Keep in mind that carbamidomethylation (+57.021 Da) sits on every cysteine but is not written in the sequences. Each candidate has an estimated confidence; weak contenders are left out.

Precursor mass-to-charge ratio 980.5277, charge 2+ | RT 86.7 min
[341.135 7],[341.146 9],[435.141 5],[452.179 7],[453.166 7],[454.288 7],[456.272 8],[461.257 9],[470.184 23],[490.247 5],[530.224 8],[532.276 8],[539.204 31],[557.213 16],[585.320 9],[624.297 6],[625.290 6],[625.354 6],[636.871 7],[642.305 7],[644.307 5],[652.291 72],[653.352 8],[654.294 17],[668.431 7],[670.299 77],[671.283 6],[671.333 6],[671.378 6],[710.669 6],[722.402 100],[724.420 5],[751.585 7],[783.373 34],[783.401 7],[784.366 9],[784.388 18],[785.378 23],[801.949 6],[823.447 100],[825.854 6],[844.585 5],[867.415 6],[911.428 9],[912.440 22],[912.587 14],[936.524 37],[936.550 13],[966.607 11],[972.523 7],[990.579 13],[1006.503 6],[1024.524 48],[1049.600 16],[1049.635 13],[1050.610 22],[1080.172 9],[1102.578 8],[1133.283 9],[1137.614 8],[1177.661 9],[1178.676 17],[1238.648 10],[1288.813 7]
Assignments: 625.35 [y5], 722.40 [y6], 823.45 [y7], 936.55 [y8], 1049.64 [y9], 1177.66 [y10], 341.15 [b3], 470.18 [b4], 557.21 [b5], 670.30 [b6], 783.40 [b7], 911.43 [b8], 1024.52 [b9], 1137.61 [b10], 1238.65 [b11], 636.87 [y11-H2O²⁺], 801.95 [y14-NH3²⁺], 452.18 [b4-H2O], 453.17 [b4-NH3], 539.20 [b5-H2O], 652.29 [b6-H2O], 1006.50 [b9-H2O], 642.31 [a6]
Candidate sequences:
1) (pyro)-QQTESLLQLLTPTYITK | 99%
Mods: cyclisation to pyroglutamate on the N-terminus
Monoisotopic mass: 1959.0565 Da
Backbone bonds with an ion: 10 of 16
Residues the ladder does not order: Q1-T3, T13-K17

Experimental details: Experimental condition: organism: Macaca fascicularis; material: sperm. enzyme=trypsin. Acquisition was done on timsTOF Pro.